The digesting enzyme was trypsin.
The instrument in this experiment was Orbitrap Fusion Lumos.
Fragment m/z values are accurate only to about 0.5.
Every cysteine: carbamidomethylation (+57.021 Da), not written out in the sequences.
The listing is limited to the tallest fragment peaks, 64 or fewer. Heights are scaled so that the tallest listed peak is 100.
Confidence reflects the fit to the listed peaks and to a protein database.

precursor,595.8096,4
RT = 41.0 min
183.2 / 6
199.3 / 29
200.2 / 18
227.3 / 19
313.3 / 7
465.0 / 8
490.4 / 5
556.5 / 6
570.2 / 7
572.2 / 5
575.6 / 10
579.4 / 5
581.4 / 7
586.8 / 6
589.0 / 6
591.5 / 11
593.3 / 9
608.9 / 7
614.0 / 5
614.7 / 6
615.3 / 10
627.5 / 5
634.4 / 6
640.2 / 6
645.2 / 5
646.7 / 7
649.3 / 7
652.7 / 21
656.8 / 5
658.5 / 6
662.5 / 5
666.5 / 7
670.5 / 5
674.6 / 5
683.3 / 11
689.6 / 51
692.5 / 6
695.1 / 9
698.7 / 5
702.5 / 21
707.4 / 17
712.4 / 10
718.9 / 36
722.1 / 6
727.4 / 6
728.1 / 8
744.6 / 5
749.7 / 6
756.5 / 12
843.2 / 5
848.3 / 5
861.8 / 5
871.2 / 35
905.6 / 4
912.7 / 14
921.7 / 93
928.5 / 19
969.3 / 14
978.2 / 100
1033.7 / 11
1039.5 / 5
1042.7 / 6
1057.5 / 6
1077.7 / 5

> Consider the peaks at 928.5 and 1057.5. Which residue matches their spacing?
With a residue mass of 129.0, glutamate (E) matches the gap of 129.0.

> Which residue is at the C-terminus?
Lysine (K)

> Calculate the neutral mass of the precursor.
Neutral mass = 4 × (m/z − 1.00728) = 2379.209 Da.

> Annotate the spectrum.
490.4 y4, 702.5 y6, 928.5 y8, 1057.5 y9, 593.3 y10^2+, 871.2 y15^2+, 921.7 y16^2+, 978.2 y17^2+, 652.7 y17^3+, 695.1 y18^3+, 1077.7 y19^2+, 718.9 y19^3+, 756.5 y20^3+, 227.3 b2, 662.5 b12^2+, 912.7 y16-H2O^2+, 969.3 y17-H2O^2+, 199.3 a2, 591.5 precursor-H2O^4+

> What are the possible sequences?
ILAQITGTEHMKEPEPDNTKK, probability 99%

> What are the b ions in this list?
b2 and b12.

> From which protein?
PDZ and LIM domain protein 5 isoform X1 (PDLIM5, A0ABM5GK33), residues 303 to 323.

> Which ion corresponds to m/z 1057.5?
The peak at m/z 1057.5 is y9: the last 9 residues (EPEPDNTKK), charge 1+.

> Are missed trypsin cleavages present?
The missed-cleavage count is 2, with no cut after K12 and K20.